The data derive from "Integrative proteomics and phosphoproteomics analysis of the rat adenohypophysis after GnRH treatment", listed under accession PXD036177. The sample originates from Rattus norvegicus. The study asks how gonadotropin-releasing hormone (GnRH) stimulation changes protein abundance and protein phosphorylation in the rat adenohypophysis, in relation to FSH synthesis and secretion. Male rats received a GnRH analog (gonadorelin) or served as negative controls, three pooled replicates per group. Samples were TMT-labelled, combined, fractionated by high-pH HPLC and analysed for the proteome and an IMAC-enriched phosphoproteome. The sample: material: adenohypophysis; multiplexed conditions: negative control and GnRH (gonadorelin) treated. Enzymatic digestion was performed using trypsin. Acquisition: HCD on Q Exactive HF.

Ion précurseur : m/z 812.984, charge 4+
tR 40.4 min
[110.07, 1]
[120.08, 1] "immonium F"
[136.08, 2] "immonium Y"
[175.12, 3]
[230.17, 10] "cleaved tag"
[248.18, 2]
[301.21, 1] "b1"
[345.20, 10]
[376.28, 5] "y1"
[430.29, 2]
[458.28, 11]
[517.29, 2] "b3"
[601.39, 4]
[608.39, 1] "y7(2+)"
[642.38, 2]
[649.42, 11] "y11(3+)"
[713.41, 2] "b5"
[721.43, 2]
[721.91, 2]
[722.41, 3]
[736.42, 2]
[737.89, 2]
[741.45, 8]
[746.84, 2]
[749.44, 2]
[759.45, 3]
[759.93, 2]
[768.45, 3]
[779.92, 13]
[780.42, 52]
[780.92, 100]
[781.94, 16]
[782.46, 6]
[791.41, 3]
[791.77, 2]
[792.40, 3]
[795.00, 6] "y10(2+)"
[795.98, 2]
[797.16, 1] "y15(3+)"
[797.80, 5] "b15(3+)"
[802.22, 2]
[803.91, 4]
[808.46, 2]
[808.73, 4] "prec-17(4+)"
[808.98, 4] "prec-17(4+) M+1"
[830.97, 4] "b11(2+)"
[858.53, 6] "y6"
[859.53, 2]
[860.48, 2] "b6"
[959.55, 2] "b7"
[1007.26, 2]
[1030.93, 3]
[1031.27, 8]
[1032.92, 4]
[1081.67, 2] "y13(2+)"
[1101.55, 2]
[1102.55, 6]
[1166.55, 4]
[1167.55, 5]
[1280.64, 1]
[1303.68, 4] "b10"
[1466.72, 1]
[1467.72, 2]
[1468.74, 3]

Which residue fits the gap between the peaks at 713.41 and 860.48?
gap=147.07; residue=phenylalanine (F); residue mass=147.07

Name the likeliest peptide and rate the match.
(tmt)-AESPVFVQTDK(tmt)PIYK(tmt)PGQTVK(tmt) (firm)

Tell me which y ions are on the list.
y1, y6, y7, y10, y11, y13 and y15.

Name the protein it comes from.
Alpha-1-macroglobulin (A1m, Q63041), residues 123 to 143 (not unique: other genes encoding it, 1).